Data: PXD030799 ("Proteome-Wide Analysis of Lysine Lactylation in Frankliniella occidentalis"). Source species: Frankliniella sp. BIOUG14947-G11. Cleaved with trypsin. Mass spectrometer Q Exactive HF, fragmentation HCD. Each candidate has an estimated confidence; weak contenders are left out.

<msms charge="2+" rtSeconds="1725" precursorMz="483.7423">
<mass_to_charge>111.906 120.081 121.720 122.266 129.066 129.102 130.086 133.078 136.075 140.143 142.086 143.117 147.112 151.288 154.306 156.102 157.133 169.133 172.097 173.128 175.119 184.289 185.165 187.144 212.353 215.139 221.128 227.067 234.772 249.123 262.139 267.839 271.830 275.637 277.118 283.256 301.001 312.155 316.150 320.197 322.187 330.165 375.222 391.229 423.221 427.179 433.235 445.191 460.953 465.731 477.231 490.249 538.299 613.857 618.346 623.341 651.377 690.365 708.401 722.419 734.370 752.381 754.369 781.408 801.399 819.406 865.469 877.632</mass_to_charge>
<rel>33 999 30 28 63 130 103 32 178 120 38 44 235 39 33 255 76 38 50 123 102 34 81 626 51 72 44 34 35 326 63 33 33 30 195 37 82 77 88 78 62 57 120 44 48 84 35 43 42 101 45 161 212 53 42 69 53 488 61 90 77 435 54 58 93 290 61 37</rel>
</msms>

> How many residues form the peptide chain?
It contains 7 residues.

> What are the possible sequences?
FEK[+72.0211]DLDK, very likely, 90%

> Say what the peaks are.
120.081 = Imm-F; 129.102 = y1-H2O; 130.086 = y1-NH3; 147.112 = y1; 249.123 = a2; 262.139 = y2; 277.118 = b2; 312.155 = int(EK[+72.0211]-H2O); 316.150 = int(K[+72.0211]D); 330.165 = int(EK[+72.0211]); 375.222 = y3; 427.179 = int(EK[+72.0211]D-H2O); 445.191 = int(EK[+72.0211]D); 477.231 = b3; 490.249 = y4; 690.365 = y5; 801.399 = y6-H2O; 819.406 = y6

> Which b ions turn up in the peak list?
b2 and b3.